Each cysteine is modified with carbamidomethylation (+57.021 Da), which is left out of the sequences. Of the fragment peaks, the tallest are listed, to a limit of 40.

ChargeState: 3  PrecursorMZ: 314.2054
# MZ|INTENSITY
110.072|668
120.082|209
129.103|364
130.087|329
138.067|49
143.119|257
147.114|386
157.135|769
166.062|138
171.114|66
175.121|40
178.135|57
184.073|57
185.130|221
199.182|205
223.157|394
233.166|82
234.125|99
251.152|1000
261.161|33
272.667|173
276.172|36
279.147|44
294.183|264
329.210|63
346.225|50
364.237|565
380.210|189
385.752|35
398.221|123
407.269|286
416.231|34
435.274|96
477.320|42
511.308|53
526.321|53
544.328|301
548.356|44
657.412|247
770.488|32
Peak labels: 147.114: y1, 294.183: y2, 407.269: y3, 544.328: y4, 272.667: y4(2+), 657.412: y5, 329.210: y5(2+), 385.752: y6(2+), 171.114: b2, 129.103: y1-H2O, 130.087: y1-NH3, 276.172: y2-H2O, 526.321: y4-H2O, 143.119: a2, 157.135: internal AL-CO, 185.130: internal AL, 223.157: internal IH-CO, 233.166: internal LF-CO, 251.152: internal IH, 261.161: internal LF, 364.237: internal LIH, 398.221: internal HLF, 435.274: internal ALIH, 477.320: internal LIHL, 511.308: internal IHLF, 110.072: Imm-H, 120.082: Imm-F
Proposed peptide: VALIHLFK
Conf.: 0.99
Mods: none; Calculated mass: 939.5906 Da; Cleavages seen: 6 of 7; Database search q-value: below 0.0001; Observed mass: 939.594 Da; Residues whose order the peaks leave open: V1-A2

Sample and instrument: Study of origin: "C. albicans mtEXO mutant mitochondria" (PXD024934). The sample analysed here came from Candida albicans. The sample: material: isolated mitochondria; extract: FASP trypsin digest. Digestion was done with trypsin. Acquired on LTQ Orbitrap Elite with HCD.